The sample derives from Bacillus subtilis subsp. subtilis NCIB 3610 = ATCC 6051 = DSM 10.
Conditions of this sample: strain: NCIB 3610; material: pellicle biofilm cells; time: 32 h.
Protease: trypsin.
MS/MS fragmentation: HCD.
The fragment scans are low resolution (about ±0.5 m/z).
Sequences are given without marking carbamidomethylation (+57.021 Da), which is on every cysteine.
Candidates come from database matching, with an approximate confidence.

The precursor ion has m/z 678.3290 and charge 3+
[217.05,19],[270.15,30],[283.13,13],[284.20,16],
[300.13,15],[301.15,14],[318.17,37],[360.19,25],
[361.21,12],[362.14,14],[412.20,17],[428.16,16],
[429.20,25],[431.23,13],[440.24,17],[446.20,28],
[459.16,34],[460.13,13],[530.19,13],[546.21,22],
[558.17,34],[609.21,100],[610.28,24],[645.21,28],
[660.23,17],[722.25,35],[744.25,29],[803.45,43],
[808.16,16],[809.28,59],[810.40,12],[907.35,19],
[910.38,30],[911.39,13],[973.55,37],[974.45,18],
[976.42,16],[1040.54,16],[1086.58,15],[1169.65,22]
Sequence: VPFDVWYSETSLYQNGK - 99%
Modifications: none
Theoretical neutral mass: 2031.9578 Da
Matched intensity: 59%
Neutral mass: 2031.965 Da
Order not fixed by the main ion series: V1-D4, S8-E9, N15-K17
Marked peaks: y3-H2O = 300.13 | y3 = 318.17 | y4-H2O = 428.16 | y4-NH3 = 429.20 | y4 = 446.20 | b4 = 459.16 | b4 M+1 = 460.13 | a5 = 530.19 | b5 = 558.17 | y5 = 609.21 | y5 M+1 = 610.28 | y11++ = 645.21 | y6 = 722.25 | b6 = 744.25 | y7 = 809.28 | y7 M+1 = 810.40 | b7 = 907.35 | y8 = 910.38 | y8 M+1 = 911.39 | b8-H2O = 976.42